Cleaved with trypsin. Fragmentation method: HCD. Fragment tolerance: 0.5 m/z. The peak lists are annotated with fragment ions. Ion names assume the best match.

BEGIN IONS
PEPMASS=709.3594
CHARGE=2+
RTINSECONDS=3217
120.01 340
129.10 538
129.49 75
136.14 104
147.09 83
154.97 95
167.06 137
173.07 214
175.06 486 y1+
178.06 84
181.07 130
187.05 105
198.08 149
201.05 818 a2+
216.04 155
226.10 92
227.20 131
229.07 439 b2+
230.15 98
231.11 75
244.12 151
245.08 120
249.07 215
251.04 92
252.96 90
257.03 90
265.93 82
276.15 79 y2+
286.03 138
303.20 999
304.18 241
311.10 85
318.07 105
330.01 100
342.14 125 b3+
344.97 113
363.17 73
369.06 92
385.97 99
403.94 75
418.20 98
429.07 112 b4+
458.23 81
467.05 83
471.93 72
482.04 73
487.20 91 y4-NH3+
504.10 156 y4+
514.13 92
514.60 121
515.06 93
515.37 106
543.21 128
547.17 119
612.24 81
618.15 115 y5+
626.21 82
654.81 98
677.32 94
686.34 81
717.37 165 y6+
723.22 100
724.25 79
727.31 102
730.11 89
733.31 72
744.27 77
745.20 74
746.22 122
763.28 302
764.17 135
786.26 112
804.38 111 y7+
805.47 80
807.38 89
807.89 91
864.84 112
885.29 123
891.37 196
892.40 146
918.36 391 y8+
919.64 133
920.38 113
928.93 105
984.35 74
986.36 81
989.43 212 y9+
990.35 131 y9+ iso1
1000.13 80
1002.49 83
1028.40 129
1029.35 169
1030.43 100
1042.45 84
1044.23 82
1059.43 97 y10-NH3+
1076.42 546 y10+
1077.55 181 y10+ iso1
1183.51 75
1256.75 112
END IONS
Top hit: DLLSANSVNPMTR
Reliability: 99%
Molecular formula: C58H100N18O21S | Error: +0.8 ppm | Intensity explained: 29% | Backbone bonds with an ion: 10 of 12 | Measured neutral mass: 1416.704 Da | Order taken from the database: D1-L2, P10-M11